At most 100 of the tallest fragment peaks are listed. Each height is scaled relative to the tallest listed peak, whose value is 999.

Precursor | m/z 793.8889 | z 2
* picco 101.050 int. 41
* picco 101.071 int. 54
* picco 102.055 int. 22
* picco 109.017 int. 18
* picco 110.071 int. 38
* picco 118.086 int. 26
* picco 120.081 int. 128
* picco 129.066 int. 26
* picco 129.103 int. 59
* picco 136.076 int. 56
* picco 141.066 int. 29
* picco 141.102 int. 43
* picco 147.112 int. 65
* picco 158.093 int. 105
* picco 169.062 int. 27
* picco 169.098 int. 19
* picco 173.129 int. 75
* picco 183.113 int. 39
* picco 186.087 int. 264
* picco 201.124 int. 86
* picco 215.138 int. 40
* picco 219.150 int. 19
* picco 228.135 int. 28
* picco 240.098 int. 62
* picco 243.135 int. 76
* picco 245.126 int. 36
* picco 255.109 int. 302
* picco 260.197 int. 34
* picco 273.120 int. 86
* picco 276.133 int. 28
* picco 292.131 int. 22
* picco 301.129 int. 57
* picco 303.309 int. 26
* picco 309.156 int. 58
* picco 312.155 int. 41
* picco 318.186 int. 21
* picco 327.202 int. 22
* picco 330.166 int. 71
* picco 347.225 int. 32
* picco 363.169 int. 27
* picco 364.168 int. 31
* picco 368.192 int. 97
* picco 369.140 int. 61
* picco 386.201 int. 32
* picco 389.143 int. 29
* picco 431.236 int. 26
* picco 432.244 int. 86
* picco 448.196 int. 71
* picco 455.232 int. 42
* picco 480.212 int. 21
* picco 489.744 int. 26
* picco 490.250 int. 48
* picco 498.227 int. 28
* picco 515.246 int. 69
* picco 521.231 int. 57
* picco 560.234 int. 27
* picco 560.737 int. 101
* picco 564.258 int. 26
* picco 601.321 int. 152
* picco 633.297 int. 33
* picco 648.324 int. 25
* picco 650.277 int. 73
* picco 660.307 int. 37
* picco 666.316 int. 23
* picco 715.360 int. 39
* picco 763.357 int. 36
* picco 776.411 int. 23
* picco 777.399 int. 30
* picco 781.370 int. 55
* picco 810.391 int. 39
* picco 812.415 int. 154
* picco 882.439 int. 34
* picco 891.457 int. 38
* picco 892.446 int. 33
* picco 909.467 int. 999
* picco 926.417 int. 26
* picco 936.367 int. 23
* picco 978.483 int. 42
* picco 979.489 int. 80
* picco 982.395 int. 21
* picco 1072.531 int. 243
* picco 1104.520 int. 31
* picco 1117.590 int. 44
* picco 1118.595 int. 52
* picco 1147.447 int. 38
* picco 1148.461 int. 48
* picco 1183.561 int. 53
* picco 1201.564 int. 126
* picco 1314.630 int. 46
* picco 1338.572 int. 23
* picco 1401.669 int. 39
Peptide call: NASIEYPPNPDELK - 99%
PTMs: none
Chemical formula: C70H107N17O25
Explained intensity: 64%
Bonds covered: 10 of 13
Observed mass: 1585.763 Da
Annotated peaks: 147.112 y1 | 260.197 y2 | 601.321 y5 | 715.360 y6 | 812.415 y7 | 909.467 y8 | 455.232 y8++ | 1072.531 y9 | 1201.564 y10 | 186.087 b2 | 273.120 b3 | 386.201 b4 | 515.246 b5 | 129.103 y1-H2O | 891.457 y8-H2O | 892.446 y8-NH3 | 1183.561 y10-H2O | 169.062 b2-NH3 | 255.109 b3-H2O | 368.192 b4-H2O | 660.307 b6-H2O | 158.093 a2 | 245.126 a3 | 173.129 internal SI-CO | 183.113 internal SI-H2O | 201.124 internal SI | 215.138 internal IE-CO | 243.135 internal IE | 309.156 internal PPN | 312.155 internal SIE-H2O | 330.166 internal SIE | 521.231 internal PPNPD | 650.277 internal PPNPDE | 102.055 imm. E | 136.076 imm. Y

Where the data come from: Peptides were generated by digestion with trypsin. Fragmentation used: HCD.